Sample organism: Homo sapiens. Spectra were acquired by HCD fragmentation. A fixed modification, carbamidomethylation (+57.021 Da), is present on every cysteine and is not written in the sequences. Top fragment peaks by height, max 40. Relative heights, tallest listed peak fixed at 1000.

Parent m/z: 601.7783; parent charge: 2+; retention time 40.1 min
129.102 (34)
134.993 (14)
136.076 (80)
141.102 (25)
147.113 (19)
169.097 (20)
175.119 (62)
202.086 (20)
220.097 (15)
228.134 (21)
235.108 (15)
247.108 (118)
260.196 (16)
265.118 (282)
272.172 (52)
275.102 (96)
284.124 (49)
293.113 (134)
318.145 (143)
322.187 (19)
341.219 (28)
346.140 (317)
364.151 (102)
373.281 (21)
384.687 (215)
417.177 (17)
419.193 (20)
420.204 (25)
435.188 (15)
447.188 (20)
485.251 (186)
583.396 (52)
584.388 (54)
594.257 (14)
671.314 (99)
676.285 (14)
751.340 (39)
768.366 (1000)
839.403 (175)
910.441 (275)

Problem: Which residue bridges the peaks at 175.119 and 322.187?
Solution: The gap is 147.068, which matches phenylalanine (F), residue mass 147.068.

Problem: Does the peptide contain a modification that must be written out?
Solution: Modifications to report: none.

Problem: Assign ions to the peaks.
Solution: 175.119 y1 +R, 322.187 y2 +F, 485.251 y3 +Y, 671.314 y5 +AD, 768.366 y6 +P, 384.687 y6^2, 839.403 y7 +A, 420.204 y7^2, 910.441 y8 +A, 293.113 b2 +EY, 364.151 b3 +A, 435.188 b4 +A, 751.340 y6-NH3, 275.102 b2-H2O, 346.140 b3-H2O, 417.177 b4-H2O, 265.118 a2, 141.102 internal AP-CO, 169.097 internal AP, 235.108 internal YA, 284.124 internal PAD, 447.188 internal PADY, 594.257 internal PADYF, 136.076 immonium Y

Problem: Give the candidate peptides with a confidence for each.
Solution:
- EYAAPADYFR (confidence 99%)